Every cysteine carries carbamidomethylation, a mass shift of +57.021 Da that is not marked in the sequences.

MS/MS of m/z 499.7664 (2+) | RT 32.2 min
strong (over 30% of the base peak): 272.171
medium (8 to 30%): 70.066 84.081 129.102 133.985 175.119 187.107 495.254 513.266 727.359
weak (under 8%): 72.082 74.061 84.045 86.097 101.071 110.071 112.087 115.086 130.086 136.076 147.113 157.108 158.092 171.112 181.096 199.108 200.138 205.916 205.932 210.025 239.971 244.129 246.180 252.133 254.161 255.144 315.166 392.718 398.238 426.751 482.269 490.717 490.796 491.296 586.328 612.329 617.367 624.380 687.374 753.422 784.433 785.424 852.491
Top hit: DVPTAKDPR
Probability: 99%
Theoretical neutral mass: 997.5193 Da | Mass error: -1.0 ppm | Matched intensity: 68% | Bond coverage: 6 of 8 | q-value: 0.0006 | Protein: Glutamate dehydrogenase, mitochondrial (Gdh, P54385) | Residues: 48-56 | Observed mass: 997.518 Da | Stretches of unproven order: D1-V2, A5-K6
Ions assigned:
175.12	y1+
272.17	y2+
586.33	y5+
687.37	y6+
784.43	y7+
392.72	y7++
612.33	b6+
727.36	b7+
157.11	y1-H2O+
158.09	y1-NH3+
254.16	y2-H2O+
255.14	y2-NH3+
187.11	a2+
171.11	internal PT-CO
181.10	internal PT-H2O
199.11	internal PT
200.14	internal AK
244.13	internal KD
315.17	internal AKD
398.24	internal PTAK
513.27	internal PTAKD
70.07	immonium P
72.08	immonium V
74.06	immonium T
84.08	immonium K-NH3
112.09	immonium R-NH3

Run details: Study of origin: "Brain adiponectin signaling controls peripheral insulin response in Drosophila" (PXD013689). The sample under study is from Drosophila melanogaster. Sample conditions: material: whole larvae lysate; extract: anti-Myc immunoprecipitation. Digestion: trypsin. These spectra were measured on Q Exactive.